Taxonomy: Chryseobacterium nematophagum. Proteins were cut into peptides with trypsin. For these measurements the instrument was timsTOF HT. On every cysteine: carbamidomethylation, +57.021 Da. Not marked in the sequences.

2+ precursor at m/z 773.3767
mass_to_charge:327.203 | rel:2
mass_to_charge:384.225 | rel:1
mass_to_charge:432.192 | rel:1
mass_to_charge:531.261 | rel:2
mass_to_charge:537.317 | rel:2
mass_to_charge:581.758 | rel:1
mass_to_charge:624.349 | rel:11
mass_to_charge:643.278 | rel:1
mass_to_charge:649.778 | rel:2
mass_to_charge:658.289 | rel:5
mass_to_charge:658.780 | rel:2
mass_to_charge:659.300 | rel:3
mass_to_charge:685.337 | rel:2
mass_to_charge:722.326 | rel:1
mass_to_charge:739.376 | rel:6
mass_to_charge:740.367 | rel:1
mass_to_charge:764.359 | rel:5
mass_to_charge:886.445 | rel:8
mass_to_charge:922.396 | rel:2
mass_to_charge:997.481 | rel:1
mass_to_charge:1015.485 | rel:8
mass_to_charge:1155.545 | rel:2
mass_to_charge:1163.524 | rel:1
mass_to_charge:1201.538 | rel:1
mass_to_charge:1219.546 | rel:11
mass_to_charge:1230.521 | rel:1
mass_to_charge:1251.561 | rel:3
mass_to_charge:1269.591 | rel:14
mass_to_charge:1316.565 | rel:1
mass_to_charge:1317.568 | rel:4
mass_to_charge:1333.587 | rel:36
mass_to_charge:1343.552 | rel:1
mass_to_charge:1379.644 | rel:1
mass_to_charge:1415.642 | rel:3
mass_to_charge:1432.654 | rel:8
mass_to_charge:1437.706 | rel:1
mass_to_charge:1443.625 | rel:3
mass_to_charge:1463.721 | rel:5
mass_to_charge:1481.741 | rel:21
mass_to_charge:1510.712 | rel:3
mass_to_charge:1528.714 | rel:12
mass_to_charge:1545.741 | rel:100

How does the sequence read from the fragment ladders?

The 2+ precursor ion, m/z 773.3767, has neutral mass 1544.739 Da.

y series, C-terminal end first, starting from the mass of water plus a proton (19.018):
y(n) 537.317: +518.299 = a gap, not read here
y(n) 624.349: +87.032 = S
y(n) 739.376: +115.027 = D
y(n) 886.445: +147.069 = F
y(n) 1015.485: +129.040 = E
y(n) 1219.546: +204.061 = a gap (could be G + M(+15.99), in either order)
y(n) 1333.587: +114.041 = N
y(n) 1432.654: +99.067 = V
What remains between the final y ion and the whole peptide (MH+)? 113.09 = L/I

In the b series, reading runs from the N-terminus and begins at a proton (1.007):
b(n) 327.203: +326.196 = a gap, not read here
b(n) 384.225: +57.022 = G
b(n) 531.261: +147.036 = M(+15.99)
b(n) 922.396: +391.135 = a gap, not read here

Partial sequence: LVNGM[Oxidation]EFDS[518.299]. Mass does not tell L from I, so L stands for either.

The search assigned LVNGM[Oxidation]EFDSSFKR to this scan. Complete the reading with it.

518.299 = SFKR (calculated 518.297)
Its calculated mass is 1544.729 Da, and the precursor gives 1544.739.

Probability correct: 0.99
Peak identities: 327.203 b3, 384.225 b4, 531.261 b5, 537.317 y4, 624.349 y5, 643.278 b6-NH3, 658.289 y11-H2O^2+, 658.780 y11-NH3^2+, 739.376 y6, 886.445 y7, 922.396 b8, 997.481 y8-H2O, 1015.485 y8, 1155.545 y10-CH4SO, 1201.538 y10-H2O, 1219.546 y10, 1269.591 y11-CH4SO, 1316.565 y11-NH3, 1333.587 y11, 1415.642 y12-NH3, 1432.654 y12, 1545.741 prec